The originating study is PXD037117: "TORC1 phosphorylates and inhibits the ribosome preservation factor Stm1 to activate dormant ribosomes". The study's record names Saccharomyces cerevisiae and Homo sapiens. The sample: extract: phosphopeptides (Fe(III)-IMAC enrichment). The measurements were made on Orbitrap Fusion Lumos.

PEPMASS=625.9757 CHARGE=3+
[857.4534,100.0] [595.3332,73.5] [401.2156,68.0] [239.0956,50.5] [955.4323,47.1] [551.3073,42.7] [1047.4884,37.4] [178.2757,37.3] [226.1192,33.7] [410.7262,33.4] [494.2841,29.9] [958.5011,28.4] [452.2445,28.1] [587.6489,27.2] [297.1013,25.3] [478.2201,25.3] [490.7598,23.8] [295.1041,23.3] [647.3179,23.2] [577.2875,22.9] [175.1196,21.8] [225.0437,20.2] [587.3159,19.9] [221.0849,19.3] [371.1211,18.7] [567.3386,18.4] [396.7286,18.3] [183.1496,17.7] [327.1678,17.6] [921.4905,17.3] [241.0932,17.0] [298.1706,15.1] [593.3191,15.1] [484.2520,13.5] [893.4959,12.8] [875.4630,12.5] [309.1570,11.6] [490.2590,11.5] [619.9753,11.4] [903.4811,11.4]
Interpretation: RISHTPQTPLYT[Phospho]PER
Estimated probability: 0.99
Matched intensity: 60%
Bonds covered: 6 of 14
Observed mass: 1874.905 Da
Stretches of unproven order: R1-H4, P6-Q7, P9-T12, P13-E14
Marked peaks:
[857.4534,100.0] [y7-H3PO4] [595.3332,73.5] [b5] [401.2156,68.0] [y3] [239.0956,50.5] [?] [955.4323,47.1] [y7] [551.3073,42.7] [?] [1047.4884,37.4] [?] [178.2757,37.3] [?] [226.1192,33.7] [internal-PQ] [410.7262,33.4] [b7++] [494.2841,29.9] [b4] [958.5011,28.4] [y8-H3PO4] [452.2445,28.1] [b8-H2O++] [587.6489,27.2] [?] [297.1013,25.3] [?] [478.2201,25.3] [y7++] [490.7598,23.8] [?] [295.1041,23.3] [?] [647.3179,23.2] [y5-H3PO4] [577.2875,22.9] [?] [175.1196,21.8] [y1] [225.0437,20.2] [?] [587.3159,19.9] [?] [221.0849,19.3] [?] [371.1211,18.7] [?] [567.3386,18.4] [a5] [396.7286,18.3] [?] [183.1496,17.7] [?] [327.1678,17.6] [internal-TPQ] [921.4905,17.3] [b8] [241.0932,17.0] [?] [298.1706,15.1] [b5++] [593.3191,15.1] [parent-H3PO4+++] [484.2520,13.5] [y4-H3PO4] [893.4959,12.8] [a8] [875.4630,12.5] [?] [309.1570,11.6] [internal-TPQ-H2O] [490.2590,11.5] [?] [619.9753,11.4] [parent-H2O+++] [903.4811,11.4] [b8-H2O]